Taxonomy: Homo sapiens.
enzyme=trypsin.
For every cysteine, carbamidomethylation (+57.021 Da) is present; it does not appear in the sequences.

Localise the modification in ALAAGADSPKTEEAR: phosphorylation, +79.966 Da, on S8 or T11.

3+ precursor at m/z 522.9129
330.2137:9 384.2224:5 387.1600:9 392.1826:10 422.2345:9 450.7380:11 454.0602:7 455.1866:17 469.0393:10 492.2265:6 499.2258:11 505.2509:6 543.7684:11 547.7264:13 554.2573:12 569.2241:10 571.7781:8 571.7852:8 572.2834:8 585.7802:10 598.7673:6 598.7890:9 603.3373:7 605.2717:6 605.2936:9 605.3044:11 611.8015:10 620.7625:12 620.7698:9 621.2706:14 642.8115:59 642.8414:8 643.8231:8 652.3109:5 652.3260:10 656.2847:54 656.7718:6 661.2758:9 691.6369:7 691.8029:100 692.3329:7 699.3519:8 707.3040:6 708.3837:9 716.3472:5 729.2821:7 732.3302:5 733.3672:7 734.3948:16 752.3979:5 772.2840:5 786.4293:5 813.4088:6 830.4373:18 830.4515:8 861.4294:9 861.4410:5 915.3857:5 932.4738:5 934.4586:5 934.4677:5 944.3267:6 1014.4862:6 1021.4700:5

There is a fit between y5 at 605.2936 and y7 at 830.4373 and S8, and none between y5 at 605.2936 and y7 at 830.4373 and T11. The residue carrying it is S8: ALAAGADS(ph)PKTEEAR.

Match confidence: confident, 99%
Assigned peaks: [(384.2224, "b5"), (499.2258, "y8++"), (547.7264, "y9-H2O++"), (571.7781, "y11-H3PO4++"), (572.2834, "y11-H3PO4++ iso1"), (605.2936, "y5"), (620.7625, "y11++"), (642.8115, "y13-H3PO4++"), (656.2847, "y12++"), (661.2758, "b13++"), (691.8029, "y13++"), (699.3519, "y14-H3PO4++"), (716.3472, "y6-NH3"), (813.4088, "y7-NH3"), (830.4373, "y7"), (1014.4862, "y9-H3PO4")]